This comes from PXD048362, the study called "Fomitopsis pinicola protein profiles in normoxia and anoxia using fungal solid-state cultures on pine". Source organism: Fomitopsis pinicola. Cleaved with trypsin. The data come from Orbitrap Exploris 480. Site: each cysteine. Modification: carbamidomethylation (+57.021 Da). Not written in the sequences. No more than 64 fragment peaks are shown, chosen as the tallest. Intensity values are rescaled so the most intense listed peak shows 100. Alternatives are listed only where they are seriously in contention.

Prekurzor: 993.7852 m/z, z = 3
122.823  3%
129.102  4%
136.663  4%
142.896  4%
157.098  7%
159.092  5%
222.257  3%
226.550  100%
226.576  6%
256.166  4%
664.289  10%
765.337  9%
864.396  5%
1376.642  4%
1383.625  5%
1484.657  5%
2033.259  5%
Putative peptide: GVVTWLASDASTFCTGSDM(ox)LVTGGHHAW
Est. probability: 0.90
PTMs: oxidation on M19; Error: +0.3 ppm; Share of listed intensity explained: 30%; Bonds covered: 7 of 27; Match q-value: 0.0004; Precursor neutral mass: 2978.334 Da
Fragment matches:
| m/z | ion |
|---|---|
| 129.102 | a2 |
| 157.098 | b2 |
| 159.092 | immonium W |
| 256.166 | b3 |
| 664.289 | y6 |
| 765.337 | y7 |
| 864.396 | y8 |
| 1383.625 | y13 |
| 1484.657 | y14 |